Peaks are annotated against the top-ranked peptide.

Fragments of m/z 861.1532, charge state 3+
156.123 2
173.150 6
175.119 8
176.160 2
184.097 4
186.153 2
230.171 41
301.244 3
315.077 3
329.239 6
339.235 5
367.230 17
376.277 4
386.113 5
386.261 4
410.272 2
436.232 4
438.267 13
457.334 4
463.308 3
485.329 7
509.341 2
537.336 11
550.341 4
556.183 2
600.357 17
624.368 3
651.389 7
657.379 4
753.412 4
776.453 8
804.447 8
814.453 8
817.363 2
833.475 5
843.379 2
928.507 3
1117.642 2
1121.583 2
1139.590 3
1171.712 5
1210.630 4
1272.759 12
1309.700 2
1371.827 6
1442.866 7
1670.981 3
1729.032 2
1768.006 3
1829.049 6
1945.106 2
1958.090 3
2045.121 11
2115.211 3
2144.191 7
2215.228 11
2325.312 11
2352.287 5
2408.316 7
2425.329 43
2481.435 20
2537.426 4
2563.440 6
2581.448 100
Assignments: y1 +K(tmt) (376.277); y2 +S (463.308); y3 +S (550.341); y4 +T (651.389); y5 +Y (814.453); y6 +K(tmt) (1171.712); y7 +T (1272.759); y8 +V (1371.827); y9 +A (1442.866); y10 +K(succ) (1670.981); y12 +GT (1829.049); y13 +E (1958.090); y14 +S (2045.121); y15 +V (2144.191); y16 +A (2215.228); b1 +(tmt)-H (367.230); b2 +A (438.267); b3 +V (537.336); b4 +S (624.368); b5 +E (753.412); b8 +GTK(succ) (1139.590); b9 +A (1210.630); b10 +V (1309.700); b12 +TK(tmt) (1768.006); b8-H2O (1121.583); a1 (339.235); a2 (410.272); a3 (509.341); precursor (2581.448); tag ion (230.171)
Proposed peptides:
1. (tmt)-HAVSEGTK(succ)AVTK(tmt)YTSSK(tmt) 90%
Modified residues: a TMT 6/10/11-plex tag on the N-terminus, succinylation on K8, a TMT 6/10/11-plex tag on K12 and a TMT 6/10/11-plex tag on K17
Calculated mass: 2580.4368 Da
Precursor error: +0.4 ppm
Explained intensity: 59%
Backbone bonds with an ion: 15 of 16
Observed mass: 2580.438 Da
Order taken from the database: G6-T7

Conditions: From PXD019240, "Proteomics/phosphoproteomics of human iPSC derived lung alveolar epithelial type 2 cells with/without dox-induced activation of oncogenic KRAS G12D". This sample is of Homo sapiens origin. Conditions of this sample: strain: iPSC line with NKX2-1 GFP and SFTPC tdTomato reporters; material: iPSC-derived alveolar epithelial type 2 cells; genotype: doxycycline-inducible KRAS G12D in AAVS1; extract: whole proteome; tmt mix: doxycycline vs vehicle. Enzymatic digestion was performed using trypsin. The spectra were recorded on Q Exactive HF-X. Charge deconvolution was applied to those fragments whose charge was readable.